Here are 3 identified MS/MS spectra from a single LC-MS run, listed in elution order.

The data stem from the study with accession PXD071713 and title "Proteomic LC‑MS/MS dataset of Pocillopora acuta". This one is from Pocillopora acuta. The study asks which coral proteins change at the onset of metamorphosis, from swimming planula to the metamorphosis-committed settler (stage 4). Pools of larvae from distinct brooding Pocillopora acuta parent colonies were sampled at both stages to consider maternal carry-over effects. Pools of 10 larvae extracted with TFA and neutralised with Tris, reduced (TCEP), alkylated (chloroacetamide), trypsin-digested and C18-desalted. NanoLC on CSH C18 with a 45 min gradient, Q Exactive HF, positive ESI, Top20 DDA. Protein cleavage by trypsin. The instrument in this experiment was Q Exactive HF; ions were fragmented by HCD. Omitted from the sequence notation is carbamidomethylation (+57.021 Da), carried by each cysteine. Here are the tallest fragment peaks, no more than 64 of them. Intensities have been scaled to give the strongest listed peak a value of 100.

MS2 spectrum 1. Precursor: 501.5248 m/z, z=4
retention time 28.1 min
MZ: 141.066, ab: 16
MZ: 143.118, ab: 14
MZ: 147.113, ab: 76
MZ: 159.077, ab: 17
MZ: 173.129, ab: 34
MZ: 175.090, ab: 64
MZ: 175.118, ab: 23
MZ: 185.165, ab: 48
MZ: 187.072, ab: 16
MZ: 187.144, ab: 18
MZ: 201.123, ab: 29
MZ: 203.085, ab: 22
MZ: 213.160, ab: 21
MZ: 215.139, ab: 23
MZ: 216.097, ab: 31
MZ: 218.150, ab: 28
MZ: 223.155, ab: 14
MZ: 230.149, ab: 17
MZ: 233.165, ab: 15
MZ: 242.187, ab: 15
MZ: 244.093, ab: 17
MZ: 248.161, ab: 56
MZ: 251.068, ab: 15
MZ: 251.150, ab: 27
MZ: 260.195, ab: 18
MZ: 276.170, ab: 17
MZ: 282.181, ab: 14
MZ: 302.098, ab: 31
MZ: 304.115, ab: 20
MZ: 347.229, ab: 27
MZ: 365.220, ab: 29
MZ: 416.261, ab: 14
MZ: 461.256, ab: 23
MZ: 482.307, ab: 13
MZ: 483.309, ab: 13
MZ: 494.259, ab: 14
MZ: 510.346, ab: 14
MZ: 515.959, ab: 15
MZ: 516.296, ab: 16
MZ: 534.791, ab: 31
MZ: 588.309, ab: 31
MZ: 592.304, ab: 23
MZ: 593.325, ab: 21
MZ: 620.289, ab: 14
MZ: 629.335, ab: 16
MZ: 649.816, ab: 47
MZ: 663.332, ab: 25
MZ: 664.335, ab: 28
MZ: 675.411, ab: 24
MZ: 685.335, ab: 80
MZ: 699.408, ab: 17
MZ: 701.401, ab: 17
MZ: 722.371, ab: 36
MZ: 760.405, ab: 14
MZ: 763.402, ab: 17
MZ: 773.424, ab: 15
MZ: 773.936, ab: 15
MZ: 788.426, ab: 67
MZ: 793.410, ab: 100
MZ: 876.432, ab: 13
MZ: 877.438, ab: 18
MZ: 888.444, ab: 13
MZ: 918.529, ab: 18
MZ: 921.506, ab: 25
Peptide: TNEIHIYTLDKNTLVTK
Reliability: 90%
Fragment assignments:
MZ: 141.066, ab: 16, ann: ?
MZ: 143.118, ab: 14, ann: ?
MZ: 147.113, ab: 76, ann: y_1
MZ: 159.077, ab: 17, ann: ?
MZ: 173.129, ab: 34, ann: ?
MZ: 175.090, ab: 64, ann: ?
MZ: 175.118, ab: 23, ann: ?
MZ: 185.165, ab: 48, ann: ?
MZ: 187.072, ab: 16, ann: ?
MZ: 187.144, ab: 18, ann: ?
MZ: 201.123, ab: 29, ann: ?
MZ: 203.085, ab: 22, ann: ?
MZ: 213.160, ab: 21, ann: ?
MZ: 215.139, ab: 23, ann: ?
MZ: 216.097, ab: 31, ann: b_2
MZ: 218.150, ab: 28, ann: ?
MZ: 223.155, ab: 14, ann: ?
MZ: 230.149, ab: 17, ann: y_2-18
MZ: 233.165, ab: 15, ann: ?
MZ: 242.187, ab: 15, ann: ?
MZ: 244.093, ab: 17, ann: ?
MZ: 248.161, ab: 56, ann: y_2
MZ: 251.068, ab: 15, ann: ?
MZ: 251.150, ab: 27, ann: ?
MZ: 260.195, ab: 18, ann: ?
MZ: 276.170, ab: 17, ann: ?
MZ: 282.181, ab: 14, ann: ?
MZ: 302.098, ab: 31, ann: ?
MZ: 304.115, ab: 20, ann: ?
MZ: 347.229, ab: 27, ann: y_3
MZ: 365.220, ab: 29, ann: ?
MZ: 416.261, ab: 14, ann: ?
MZ: 461.256, ab: 23, ann: ?
MZ: 482.307, ab: 13, ann: ?
MZ: 483.309, ab: 13, ann: ?
MZ: 494.259, ab: 14, ann: ?
MZ: 510.346, ab: 14, ann: ?
MZ: 515.959, ab: 15, ann: y_13(3+)
MZ: 516.296, ab: 16, ann: y_13(3+) iso1
MZ: 534.791, ab: 31, ann: ?
MZ: 588.309, ab: 31, ann: ?
MZ: 592.304, ab: 23, ann: ?
MZ: 593.325, ab: 21, ann: ?
MZ: 620.289, ab: 14, ann: ?
MZ: 629.335, ab: 16, ann: ?
MZ: 649.816, ab: 47, ann: ?
MZ: 663.332, ab: 25, ann: ?
MZ: 664.335, ab: 28, ann: ?
MZ: 675.411, ab: 24, ann: y_6
MZ: 685.335, ab: 80, ann: ?
MZ: 699.408, ab: 17, ann: ?
MZ: 701.401, ab: 17, ann: ?
MZ: 722.371, ab: 36, ann: ?
MZ: 760.405, ab: 14, ann: ?
MZ: 763.402, ab: 17, ann: ?
MZ: 773.424, ab: 15, ann: ?
MZ: 773.936, ab: 15, ann: ?
MZ: 788.426, ab: 67, ann: ?
MZ: 793.410, ab: 100, ann: ?
MZ: 876.432, ab: 13, ann: ?
MZ: 877.438, ab: 18, ann: ?
MZ: 888.444, ab: 13, ann: ?
MZ: 918.529, ab: 18, ann: y_8
MZ: 921.506, ab: 25, ann: ?

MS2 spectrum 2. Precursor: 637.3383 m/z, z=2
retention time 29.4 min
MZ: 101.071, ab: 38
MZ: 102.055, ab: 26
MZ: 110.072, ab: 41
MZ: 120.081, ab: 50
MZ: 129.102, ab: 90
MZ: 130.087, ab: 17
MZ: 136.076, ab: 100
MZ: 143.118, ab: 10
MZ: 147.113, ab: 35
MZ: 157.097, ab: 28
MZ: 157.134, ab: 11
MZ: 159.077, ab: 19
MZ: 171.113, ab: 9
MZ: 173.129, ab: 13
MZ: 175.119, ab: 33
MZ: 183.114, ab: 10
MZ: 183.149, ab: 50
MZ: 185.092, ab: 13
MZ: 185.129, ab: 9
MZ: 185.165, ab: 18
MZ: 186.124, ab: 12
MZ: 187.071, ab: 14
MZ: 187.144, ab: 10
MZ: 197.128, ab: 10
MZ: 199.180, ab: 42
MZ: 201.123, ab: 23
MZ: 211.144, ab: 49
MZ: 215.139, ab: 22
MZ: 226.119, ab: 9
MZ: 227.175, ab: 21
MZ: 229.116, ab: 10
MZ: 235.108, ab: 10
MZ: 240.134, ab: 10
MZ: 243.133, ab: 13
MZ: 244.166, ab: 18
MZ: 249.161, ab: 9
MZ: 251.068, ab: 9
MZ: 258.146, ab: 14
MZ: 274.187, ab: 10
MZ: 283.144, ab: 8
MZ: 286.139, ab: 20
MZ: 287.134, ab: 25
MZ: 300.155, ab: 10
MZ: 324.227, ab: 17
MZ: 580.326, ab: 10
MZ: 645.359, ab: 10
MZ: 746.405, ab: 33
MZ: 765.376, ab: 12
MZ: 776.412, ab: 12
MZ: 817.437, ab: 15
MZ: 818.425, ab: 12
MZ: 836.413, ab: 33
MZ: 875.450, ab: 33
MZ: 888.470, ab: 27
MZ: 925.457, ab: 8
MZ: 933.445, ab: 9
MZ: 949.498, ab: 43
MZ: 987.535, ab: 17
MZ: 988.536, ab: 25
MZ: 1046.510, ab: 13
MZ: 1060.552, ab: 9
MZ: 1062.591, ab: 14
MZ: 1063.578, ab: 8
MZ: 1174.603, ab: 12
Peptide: VGELETELEVR
Reliability: 99%
Fragment assignments:
MZ: 101.071, ab: 38, ann: ?
MZ: 102.055, ab: 26, ann: imm. E
MZ: 110.072, ab: 41, ann: ?
MZ: 120.081, ab: 50, ann: ?
MZ: 129.102, ab: 90, ann: a_2
MZ: 130.087, ab: 17, ann: ?
MZ: 136.076, ab: 100, ann: ?
MZ: 143.118, ab: 10, ann: ?
MZ: 147.113, ab: 35, ann: ?
MZ: 157.097, ab: 28, ann: b_2
MZ: 157.134, ab: 11, ann: ?
MZ: 159.077, ab: 19, ann: ?
MZ: 171.113, ab: 9, ann: ?
MZ: 173.129, ab: 13, ann: ?
MZ: 175.119, ab: 33, ann: y_1
MZ: 183.114, ab: 10, ann: ?
MZ: 183.149, ab: 50, ann: ?
MZ: 185.092, ab: 13, ann: ?
MZ: 185.129, ab: 9, ann: ?
MZ: 185.165, ab: 18, ann: ?
MZ: 186.124, ab: 12, ann: ?
MZ: 187.071, ab: 14, ann: ?
MZ: 187.144, ab: 10, ann: ?
MZ: 197.128, ab: 10, ann: ?
MZ: 199.180, ab: 42, ann: ?
MZ: 201.123, ab: 23, ann: ?
MZ: 211.144, ab: 49, ann: ?
MZ: 215.139, ab: 22, ann: ?
MZ: 226.119, ab: 9, ann: ?
MZ: 227.175, ab: 21, ann: ?
MZ: 229.116, ab: 10, ann: ?
MZ: 235.108, ab: 10, ann: ?
MZ: 240.134, ab: 10, ann: ?
MZ: 243.133, ab: 13, ann: ?
MZ: 244.166, ab: 18, ann: ?
MZ: 249.161, ab: 9, ann: ?
MZ: 251.068, ab: 9, ann: ?
MZ: 258.146, ab: 14, ann: a_3
MZ: 274.187, ab: 10, ann: y_2
MZ: 283.144, ab: 8, ann: ?
MZ: 286.139, ab: 20, ann: b_3
MZ: 287.134, ab: 25, ann: ?
MZ: 300.155, ab: 10, ann: internal GEL
MZ: 324.227, ab: 17, ann: ?
MZ: 580.326, ab: 10, ann: ?
MZ: 645.359, ab: 10, ann: y_5
MZ: 746.405, ab: 33, ann: y_6
MZ: 765.376, ab: 12, ann: ?
MZ: 776.412, ab: 12, ann: ?
MZ: 817.437, ab: 15, ann: ?
MZ: 818.425, ab: 12, ann: ?
MZ: 836.413, ab: 33, ann: ?
MZ: 875.450, ab: 33, ann: y_7
MZ: 888.470, ab: 27, ann: ?
MZ: 925.457, ab: 8, ann: ?
MZ: 933.445, ab: 9, ann: ?
MZ: 949.498, ab: 43, ann: ?
MZ: 987.535, ab: 17, ann: ?
MZ: 988.536, ab: 25, ann: y_8
MZ: 1046.510, ab: 13, ann: ?
MZ: 1060.552, ab: 9, ann: ?
MZ: 1062.591, ab: 14, ann: ?
MZ: 1063.578, ab: 8, ann: ?
MZ: 1174.603, ab: 12, ann: y_10
Likely co-fragmented peptide: IPIIATEQYPK (2+), giving 147.113 = y_1, 211.144 = b_2, 244.166 = y_2, 324.227 = b_3, 765.376 = y_6, 836.413 = y_7, 949.498 = y_8, 1062.591 = y_9

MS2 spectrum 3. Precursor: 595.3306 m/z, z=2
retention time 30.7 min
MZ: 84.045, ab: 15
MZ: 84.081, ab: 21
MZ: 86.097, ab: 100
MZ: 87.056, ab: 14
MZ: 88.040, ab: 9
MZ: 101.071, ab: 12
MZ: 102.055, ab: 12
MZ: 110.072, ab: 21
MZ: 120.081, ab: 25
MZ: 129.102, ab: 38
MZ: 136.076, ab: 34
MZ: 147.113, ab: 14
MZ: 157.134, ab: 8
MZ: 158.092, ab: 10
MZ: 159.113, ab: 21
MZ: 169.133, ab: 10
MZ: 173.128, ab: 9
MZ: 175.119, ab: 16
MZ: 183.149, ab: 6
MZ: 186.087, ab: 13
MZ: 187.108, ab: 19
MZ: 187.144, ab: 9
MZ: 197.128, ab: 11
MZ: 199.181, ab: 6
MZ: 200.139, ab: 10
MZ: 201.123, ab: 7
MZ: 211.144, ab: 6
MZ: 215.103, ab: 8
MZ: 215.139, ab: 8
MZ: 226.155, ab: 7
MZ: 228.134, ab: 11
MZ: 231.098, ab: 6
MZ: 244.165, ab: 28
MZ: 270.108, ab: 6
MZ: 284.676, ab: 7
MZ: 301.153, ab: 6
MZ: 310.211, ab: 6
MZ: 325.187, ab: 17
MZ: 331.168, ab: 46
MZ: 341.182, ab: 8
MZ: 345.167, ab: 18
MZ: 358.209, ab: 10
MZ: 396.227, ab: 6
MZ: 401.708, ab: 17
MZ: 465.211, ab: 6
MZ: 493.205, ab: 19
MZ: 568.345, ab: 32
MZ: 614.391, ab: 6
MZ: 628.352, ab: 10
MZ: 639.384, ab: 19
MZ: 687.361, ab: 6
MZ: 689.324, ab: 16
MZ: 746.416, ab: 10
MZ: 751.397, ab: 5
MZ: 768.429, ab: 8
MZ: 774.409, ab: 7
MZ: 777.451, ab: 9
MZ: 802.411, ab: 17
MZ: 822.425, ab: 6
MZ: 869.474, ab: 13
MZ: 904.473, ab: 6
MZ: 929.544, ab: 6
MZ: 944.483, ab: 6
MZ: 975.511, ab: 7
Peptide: NANLYISGLPK
Reliability: 99%
Fragment assignments:
MZ: 84.045, ab: 15, ann: ?
MZ: 84.081, ab: 21, ann: imm. K-17
MZ: 86.097, ab: 100, ann: imm. L/I
MZ: 87.056, ab: 14, ann: a_1
MZ: 88.040, ab: 9, ann: ?
MZ: 101.071, ab: 12, ann: ?
MZ: 102.055, ab: 12, ann: ?
MZ: 110.072, ab: 21, ann: ?
MZ: 120.081, ab: 25, ann: ?
MZ: 129.102, ab: 38, ann: y_1-18
MZ: 136.076, ab: 34, ann: imm. Y
MZ: 147.113, ab: 14, ann: y_1
MZ: 157.134, ab: 8, ann: ?
MZ: 158.092, ab: 10, ann: a_2
MZ: 159.113, ab: 21, ann: ?
MZ: 169.133, ab: 10, ann: ?
MZ: 173.128, ab: 9, ann: ?
MZ: 175.119, ab: 16, ann: ?
MZ: 183.149, ab: 6, ann: ?
MZ: 186.087, ab: 13, ann: b_2
MZ: 187.108, ab: 19, ann: ?
MZ: 187.144, ab: 9, ann: ?
MZ: 197.128, ab: 11, ann: ?
MZ: 199.181, ab: 6, ann: ?
MZ: 200.139, ab: 10, ann: ?
MZ: 201.123, ab: 7, ann: ?
MZ: 211.144, ab: 6, ann: ?
MZ: 215.103, ab: 8, ann: ?
MZ: 215.139, ab: 8, ann: ?
MZ: 226.155, ab: 7, ann: y_2-18
MZ: 228.134, ab: 11, ann: ?
MZ: 231.098, ab: 6, ann: ?
MZ: 244.165, ab: 28, ann: y_2
MZ: 270.108, ab: 6, ann: ?
MZ: 284.676, ab: 7, ann: ?
MZ: 301.153, ab: 6, ann: ?
MZ: 310.211, ab: 6, ann: ?
MZ: 325.187, ab: 17, ann: ?
MZ: 331.168, ab: 46, ann: ?
MZ: 341.182, ab: 8, ann: ?
MZ: 345.167, ab: 18, ann: ?
MZ: 358.209, ab: 10, ann: ?
MZ: 396.227, ab: 6, ann: ?
MZ: 401.708, ab: 17, ann: ?
MZ: 465.211, ab: 6, ann: ?
MZ: 493.205, ab: 19, ann: ?
MZ: 568.345, ab: 32, ann: ?
MZ: 614.391, ab: 6, ann: y_6
MZ: 628.352, ab: 10, ann: ?
MZ: 639.384, ab: 19, ann: ?
MZ: 687.361, ab: 6, ann: ?
MZ: 689.324, ab: 16, ann: ?
MZ: 746.416, ab: 10, ann: ?
MZ: 751.397, ab: 5, ann: ?
MZ: 768.429, ab: 8, ann: ?
MZ: 774.409, ab: 7, ann: ?
MZ: 777.451, ab: 9, ann: y_7
MZ: 802.411, ab: 17, ann: ?
MZ: 822.425, ab: 6, ann: ?
MZ: 869.474, ab: 13, ann: ?
MZ: 904.473, ab: 6, ann: ?
MZ: 929.544, ab: 6, ann: ?
MZ: 944.483, ab: 6, ann: ?
MZ: 975.511, ab: 7, ann: ?